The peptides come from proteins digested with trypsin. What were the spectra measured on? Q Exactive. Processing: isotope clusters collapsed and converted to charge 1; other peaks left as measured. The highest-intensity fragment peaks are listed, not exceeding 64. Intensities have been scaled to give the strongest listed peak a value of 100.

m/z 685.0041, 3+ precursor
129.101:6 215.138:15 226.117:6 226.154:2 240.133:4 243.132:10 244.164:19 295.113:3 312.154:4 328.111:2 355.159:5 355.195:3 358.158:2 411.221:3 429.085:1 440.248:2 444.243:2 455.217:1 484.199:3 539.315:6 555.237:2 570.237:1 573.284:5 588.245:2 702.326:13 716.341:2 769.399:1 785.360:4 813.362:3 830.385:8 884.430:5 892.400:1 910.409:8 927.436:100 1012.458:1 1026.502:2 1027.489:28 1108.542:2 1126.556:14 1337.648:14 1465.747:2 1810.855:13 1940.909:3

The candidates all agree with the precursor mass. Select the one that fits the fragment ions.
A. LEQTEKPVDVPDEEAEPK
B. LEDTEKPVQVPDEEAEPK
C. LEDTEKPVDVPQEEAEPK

Answer C: LEDTEKPVDVPQEEAEPK. Matching the b and y ions to the spectrum gives 6 for A, 11 for B and 16 for C.

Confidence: 0.99
Fragment ions:
129.101,y1-H2O
215.138,a2
226.117,int PQ
226.154,y2-H2O
243.132,b2
244.164,y2
312.154,int PVD
355.159,int PQE
355.195,y3-H2O
358.158,b3
411.221,int PVDV
440.248,int KPVD
444.243,y4
455.217,y8-H2O²⁺
484.199,int PQEE
555.237,int PQEEA
570.237,b5-H2O
573.284,y5
588.245,b5
702.326,y6
716.341,b6
813.362,y7-NH3
830.385,y7
910.409,y8-NH3
927.436,y8
1026.502,y9
1027.489,b9
1108.542,b10-H2O
1126.556,b10
1337.648,y12
1465.747,y13
1810.855,y16